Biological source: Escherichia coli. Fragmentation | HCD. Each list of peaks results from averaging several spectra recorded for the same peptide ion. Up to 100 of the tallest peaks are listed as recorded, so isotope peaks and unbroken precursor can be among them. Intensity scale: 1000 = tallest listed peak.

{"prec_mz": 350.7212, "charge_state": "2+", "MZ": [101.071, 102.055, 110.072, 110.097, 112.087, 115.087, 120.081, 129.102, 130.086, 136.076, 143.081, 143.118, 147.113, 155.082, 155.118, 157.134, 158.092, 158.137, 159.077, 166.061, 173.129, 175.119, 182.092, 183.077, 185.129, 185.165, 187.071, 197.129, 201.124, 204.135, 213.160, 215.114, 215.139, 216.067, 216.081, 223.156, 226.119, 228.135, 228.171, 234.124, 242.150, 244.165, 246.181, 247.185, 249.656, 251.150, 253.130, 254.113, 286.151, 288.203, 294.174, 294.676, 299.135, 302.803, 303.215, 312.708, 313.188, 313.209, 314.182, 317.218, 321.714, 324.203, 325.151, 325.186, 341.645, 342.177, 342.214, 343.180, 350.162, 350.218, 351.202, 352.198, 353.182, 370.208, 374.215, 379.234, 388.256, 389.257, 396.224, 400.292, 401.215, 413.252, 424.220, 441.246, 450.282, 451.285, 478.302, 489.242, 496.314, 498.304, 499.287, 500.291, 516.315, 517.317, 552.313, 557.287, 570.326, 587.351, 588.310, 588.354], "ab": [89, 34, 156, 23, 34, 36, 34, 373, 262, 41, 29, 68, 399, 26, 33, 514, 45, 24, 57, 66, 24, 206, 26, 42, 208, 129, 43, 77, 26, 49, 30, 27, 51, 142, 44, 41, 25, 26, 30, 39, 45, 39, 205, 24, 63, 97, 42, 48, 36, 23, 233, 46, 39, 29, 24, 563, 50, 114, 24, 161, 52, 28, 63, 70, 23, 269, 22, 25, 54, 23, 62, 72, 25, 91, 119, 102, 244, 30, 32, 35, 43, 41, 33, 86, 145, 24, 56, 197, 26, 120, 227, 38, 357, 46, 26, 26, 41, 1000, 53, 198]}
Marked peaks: 101.071 is Q immonium; 115.087 is int. AA-28; 129.102 is y1-18; 130.086 is y1-17; 143.081 is int. AA; 147.113 is y1; 157.134 is a2; 158.137 is a2 13C; 185.129 is b2; 228.171 is y2-18; 242.150 is int. AAV; 246.181 is y2; 247.185 is y2 13C; 313.188 is b3; 317.218 is y3; 342.177 is int. AQAA; 343.180 is int. AQAA 13C; 370.208 is int. QAAV; 388.256 is y4; 389.257 is y4 13C; 499.287 is y5-17; 500.291 is y5-17 13C; 516.315 is y5; 517.317 is y5 13C; 570.326 is y6-17; 587.351 is y6; 588.354 is y6 13C
Peptide: IAQAAVK
Conf.: near certain
Mods: none | Molecular formula: C31H57N9O9 | Theoretical neutral mass: 699.4279 Da | Matched intensity: 51% | Backbone bonds with an ion: 6 of 6 | Protein: Putative galactitol utilization operon repressor (gatR, P36930) | Location: 89-95 | Organism: Escherichia coli | Residues whose order the peaks leave open: none